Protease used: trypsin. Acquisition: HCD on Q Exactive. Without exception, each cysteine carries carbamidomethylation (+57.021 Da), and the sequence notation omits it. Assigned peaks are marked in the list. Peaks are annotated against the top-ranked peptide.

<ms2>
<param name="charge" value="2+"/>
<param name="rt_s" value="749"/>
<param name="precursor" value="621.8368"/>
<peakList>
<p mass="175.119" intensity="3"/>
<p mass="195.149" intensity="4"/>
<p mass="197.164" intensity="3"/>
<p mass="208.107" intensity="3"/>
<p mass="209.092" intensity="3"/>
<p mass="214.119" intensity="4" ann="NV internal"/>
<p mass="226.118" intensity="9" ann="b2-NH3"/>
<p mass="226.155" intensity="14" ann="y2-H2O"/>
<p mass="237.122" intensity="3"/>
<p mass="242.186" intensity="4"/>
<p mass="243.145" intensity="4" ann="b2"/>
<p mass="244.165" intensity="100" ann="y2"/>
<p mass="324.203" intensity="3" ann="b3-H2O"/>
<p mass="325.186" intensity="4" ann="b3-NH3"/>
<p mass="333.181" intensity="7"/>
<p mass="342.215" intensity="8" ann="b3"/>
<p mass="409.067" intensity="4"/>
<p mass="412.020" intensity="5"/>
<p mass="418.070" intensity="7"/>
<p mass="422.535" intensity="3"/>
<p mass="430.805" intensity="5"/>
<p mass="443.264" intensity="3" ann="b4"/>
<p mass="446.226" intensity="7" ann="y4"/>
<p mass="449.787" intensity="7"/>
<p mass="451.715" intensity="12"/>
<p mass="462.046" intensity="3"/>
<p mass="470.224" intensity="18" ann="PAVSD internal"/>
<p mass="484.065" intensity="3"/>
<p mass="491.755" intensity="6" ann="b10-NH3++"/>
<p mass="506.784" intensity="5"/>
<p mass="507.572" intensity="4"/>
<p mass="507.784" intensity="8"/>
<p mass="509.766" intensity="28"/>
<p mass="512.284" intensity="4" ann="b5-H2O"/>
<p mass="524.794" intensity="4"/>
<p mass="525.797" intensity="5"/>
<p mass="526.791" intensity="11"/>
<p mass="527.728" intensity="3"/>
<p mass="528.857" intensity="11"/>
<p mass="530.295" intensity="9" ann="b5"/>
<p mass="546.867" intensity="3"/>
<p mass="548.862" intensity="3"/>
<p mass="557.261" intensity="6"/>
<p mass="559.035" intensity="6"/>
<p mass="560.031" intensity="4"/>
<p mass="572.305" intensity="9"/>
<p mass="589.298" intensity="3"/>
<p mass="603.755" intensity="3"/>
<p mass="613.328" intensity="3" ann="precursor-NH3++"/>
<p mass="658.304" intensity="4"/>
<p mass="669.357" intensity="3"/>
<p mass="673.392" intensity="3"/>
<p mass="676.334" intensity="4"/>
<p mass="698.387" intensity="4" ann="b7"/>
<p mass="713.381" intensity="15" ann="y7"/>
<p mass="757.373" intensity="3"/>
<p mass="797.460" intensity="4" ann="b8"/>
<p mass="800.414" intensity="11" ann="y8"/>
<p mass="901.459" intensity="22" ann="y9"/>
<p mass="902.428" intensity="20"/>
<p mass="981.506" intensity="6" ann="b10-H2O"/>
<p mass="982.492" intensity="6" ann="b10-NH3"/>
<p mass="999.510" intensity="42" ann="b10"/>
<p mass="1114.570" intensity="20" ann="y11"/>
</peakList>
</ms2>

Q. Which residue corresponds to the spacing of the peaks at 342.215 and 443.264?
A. gap=101.049; residue=threonine (T); residue mass=101.048

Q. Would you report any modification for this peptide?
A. The answer is no.

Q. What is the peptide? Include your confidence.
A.
1. KNVTSPAVSDPK (99%)

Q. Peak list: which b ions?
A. b2, b3, b4, b5, b7, b8 and b10.

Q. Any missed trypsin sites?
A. 1: after K1.

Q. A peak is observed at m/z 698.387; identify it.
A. You are looking at b7 at m/z 698.387, which corresponds to the first 7 residues (KNVTSPA), charge 1+.

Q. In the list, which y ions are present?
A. y2, y4, y7, y8, y9 and y11.